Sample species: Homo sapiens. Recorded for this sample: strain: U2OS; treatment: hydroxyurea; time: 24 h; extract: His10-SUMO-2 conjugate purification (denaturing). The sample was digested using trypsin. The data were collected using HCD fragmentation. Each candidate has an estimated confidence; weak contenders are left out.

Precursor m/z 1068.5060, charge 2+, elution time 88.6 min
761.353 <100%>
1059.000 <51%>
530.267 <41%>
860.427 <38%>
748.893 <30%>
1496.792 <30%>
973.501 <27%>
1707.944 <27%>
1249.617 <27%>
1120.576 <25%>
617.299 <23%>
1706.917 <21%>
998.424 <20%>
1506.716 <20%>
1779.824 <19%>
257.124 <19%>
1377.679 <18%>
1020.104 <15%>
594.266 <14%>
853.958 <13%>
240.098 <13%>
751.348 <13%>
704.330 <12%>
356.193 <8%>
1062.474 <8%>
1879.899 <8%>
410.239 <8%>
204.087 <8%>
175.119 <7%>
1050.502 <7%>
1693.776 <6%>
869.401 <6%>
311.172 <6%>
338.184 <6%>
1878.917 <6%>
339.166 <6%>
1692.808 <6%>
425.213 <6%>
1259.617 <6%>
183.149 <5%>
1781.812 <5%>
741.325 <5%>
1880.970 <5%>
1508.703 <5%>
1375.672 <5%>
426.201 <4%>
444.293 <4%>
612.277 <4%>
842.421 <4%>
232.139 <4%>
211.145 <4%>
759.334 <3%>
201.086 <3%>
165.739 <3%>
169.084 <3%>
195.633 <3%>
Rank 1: QQVSWEQEFLVGSSPGGSGR isolated at M+1
Est. probability: 90%
Theoretical neutral mass: 2134.0079 Da
Share of listed intensity explained: 66%
Bonds covered: 15 of 19
Protein match: Spindlin interactor and repressor of chromatin-binding protein (SPINDOC, Q9BUA3)
Protein positions: 69-88
Order not shown by the fragments: P15-S18
Assignments: 175.119 [y(1)], 232.139 [y(2)], 240.098 [b(2)-17], 257.124 [b(2)], 338.184 [b(3)-18], 339.166 [b(3)-17], 356.193 [b(3)], 425.213 [b(4)-18], 426.201 [b(4)-17], 530.267 [y(6)], 612.277 [b(5)-17], 617.299 [y(7)], 704.330 [y(8)], 741.325 [b(6)-17], 761.353 [y(9)], 842.421 [y(10)-18], 860.427 [y(10)], 973.501 [y(11)], 998.424 [b(8)-17], 1059.000 [parent-18^2], 1120.576 [y(12)], 1249.617 [y(13)], 1377.679 [y(14)], 1506.716 [y(15)], 1692.808 [y(16)], 1779.824 [y(17)], 1878.917 [y(18)]